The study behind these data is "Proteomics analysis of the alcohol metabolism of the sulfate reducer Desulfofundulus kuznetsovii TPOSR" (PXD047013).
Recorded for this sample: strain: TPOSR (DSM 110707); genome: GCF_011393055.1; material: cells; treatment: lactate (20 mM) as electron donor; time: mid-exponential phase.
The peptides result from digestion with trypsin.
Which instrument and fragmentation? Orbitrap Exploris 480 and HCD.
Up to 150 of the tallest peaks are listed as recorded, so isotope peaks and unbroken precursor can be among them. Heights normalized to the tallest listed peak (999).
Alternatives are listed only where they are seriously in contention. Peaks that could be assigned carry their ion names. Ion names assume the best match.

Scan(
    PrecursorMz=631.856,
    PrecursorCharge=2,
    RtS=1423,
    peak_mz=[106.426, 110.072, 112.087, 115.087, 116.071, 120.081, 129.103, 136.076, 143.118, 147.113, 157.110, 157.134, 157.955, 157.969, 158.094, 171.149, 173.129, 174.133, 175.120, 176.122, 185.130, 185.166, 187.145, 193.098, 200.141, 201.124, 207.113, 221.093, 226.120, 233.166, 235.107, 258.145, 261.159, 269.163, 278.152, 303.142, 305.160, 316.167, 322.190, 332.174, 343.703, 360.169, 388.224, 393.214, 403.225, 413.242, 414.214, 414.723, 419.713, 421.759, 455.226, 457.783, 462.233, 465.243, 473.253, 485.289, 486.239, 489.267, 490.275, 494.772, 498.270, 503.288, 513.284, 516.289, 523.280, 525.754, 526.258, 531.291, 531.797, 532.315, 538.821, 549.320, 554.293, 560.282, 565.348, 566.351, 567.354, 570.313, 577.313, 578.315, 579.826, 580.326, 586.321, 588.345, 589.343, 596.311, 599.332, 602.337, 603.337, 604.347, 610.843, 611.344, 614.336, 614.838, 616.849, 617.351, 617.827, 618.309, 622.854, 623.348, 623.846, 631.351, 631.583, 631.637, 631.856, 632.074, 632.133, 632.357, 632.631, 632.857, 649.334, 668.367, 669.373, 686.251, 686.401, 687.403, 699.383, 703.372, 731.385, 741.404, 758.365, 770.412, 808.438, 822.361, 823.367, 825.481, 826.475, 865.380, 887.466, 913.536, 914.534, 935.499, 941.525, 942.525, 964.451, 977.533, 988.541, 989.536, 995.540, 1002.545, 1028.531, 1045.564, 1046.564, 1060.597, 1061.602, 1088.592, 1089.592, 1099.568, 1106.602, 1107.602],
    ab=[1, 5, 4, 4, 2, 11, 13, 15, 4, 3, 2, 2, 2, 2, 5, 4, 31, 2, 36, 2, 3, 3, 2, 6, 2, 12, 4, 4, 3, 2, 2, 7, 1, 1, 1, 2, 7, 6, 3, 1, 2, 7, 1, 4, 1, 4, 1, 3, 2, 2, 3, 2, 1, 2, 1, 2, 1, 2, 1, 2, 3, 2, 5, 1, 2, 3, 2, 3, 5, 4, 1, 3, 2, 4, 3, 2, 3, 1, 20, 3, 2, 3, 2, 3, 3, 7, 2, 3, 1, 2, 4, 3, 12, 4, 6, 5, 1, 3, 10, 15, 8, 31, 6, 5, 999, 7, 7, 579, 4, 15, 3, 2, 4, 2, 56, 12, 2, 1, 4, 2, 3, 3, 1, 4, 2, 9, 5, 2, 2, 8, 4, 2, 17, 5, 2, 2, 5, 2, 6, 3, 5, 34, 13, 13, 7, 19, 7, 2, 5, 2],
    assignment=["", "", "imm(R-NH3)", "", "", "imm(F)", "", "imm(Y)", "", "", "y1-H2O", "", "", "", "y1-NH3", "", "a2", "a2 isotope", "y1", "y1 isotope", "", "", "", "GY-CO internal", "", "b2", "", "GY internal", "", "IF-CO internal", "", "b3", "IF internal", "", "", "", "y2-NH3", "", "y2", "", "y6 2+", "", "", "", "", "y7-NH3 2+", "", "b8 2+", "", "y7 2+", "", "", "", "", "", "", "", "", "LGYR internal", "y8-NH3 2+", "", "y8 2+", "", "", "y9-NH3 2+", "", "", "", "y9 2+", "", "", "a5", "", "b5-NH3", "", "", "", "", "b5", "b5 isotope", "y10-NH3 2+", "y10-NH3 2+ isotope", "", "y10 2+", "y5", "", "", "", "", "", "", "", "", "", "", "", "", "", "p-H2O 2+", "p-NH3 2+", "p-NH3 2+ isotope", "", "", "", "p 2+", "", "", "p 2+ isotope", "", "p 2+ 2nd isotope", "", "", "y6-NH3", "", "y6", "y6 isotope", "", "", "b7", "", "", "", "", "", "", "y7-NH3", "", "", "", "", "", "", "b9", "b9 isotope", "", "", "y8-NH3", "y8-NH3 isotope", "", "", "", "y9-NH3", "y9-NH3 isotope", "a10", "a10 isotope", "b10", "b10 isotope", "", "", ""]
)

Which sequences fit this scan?
SLGYRPGPIFR - 99%